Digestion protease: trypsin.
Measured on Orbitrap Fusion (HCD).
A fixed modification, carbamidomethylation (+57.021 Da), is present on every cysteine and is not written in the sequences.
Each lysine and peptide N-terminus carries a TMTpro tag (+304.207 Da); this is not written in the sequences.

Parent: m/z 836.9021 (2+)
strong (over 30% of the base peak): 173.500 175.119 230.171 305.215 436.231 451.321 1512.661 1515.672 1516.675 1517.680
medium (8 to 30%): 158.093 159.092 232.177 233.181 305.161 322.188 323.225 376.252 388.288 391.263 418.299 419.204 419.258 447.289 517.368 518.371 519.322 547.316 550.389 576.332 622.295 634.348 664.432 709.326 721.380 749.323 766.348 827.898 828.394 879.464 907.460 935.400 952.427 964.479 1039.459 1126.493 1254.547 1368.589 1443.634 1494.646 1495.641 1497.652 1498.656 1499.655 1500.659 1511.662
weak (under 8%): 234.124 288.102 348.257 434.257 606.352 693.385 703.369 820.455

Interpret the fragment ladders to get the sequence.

A precursor at m/z 836.9021 with charge 2+ means a neutral mass of 1671.790 Da.

The y ladder begins at 19.018 (water plus a proton) and is read from the C-terminus:
y1 175.119: +156.101 = R
y2 322.188: +147.069 = F
y3 436.231: +114.043 = N
y ion 622.295: +186.064 = perhaps W, or A + D, or E + G (order unknown)
y ion 709.326: +87.031 = S
y ion 766.348: +57.022 = G
y ion 952.427: +186.079 = W
y ion 1039.459: +87.032 = S
y ion 1126.493: +87.034 = S
y ion 1254.547: +128.054 = Q
Delta (MH+ - last y): 418.25 = N with the terminal +304.21

b series read N-terminus first; origin at a proton (1.007):
b1 419.258: +418.251 = N with the terminal +304.21
b2 547.316: +128.058 = Q
b3 634.348: +87.032 = S
b4 721.380: +87.032 = S
b5 907.460: +186.080 = W
b6 964.479: +57.019 = G

Putting the steps together: NQSSWGS[186.064]NFR. This is not a full sequence.

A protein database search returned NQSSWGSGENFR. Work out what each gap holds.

- GE: calculated 186.064, observed 186.064
Total: 1671.793 Da calculated, 1671.790 Da from the precursor.

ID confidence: firm, 99%
Fragment ions:
175.119 → y1
322.188 → y2
436.231 → y3
622.295 → y5
709.326 → y6
766.348 → y7
952.427 → y8
1039.459 → y9
1126.493 → y10
1254.547 → y11
419.258 → b1
547.316 → b2
634.348 → b3
721.380 → b4
907.460 → b5
964.479 → b6
158.093 → y1-NH3
305.161 → y2-NH3
419.204 → y3-NH3
749.323 → y7-NH3
935.400 → y8-NH3
703.369 → b4-H2O
391.263 → a1
519.322 → a2
606.352 → a3
693.385 → a4
879.464 → a5
827.898 → parent-H2O 2+
828.394 → parent-NH3 2+
159.092 → W immonium
305.215 → cleaved tag